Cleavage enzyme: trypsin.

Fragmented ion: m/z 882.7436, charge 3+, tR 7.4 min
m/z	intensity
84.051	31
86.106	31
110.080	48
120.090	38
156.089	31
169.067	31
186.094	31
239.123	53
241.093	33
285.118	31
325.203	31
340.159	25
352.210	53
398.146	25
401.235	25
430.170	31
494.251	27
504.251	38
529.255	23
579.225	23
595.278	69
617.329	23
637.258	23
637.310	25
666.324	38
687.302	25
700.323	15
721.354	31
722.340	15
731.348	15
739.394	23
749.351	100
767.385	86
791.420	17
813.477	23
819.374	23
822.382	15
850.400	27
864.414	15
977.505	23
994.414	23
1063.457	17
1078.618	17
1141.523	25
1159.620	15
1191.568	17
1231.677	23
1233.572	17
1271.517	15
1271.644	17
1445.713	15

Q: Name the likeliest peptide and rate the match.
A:
- THLQDATPLTLGQEFSGYASMLEH (confidence 99%)

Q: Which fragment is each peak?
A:
239.123,b2
285.118,y2
352.210,b3
529.255,y4
595.278,b5
666.324,b6
687.302,y6
749.351,b7-H2O
767.385,b7
850.400,y7
864.414,b8
977.505,b9
994.414,y9
1141.523,y10
1231.677,b12-NH3

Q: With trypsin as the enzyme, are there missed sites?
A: There are none.

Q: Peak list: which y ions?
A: y2, y4, y6, y7, y9 and y10.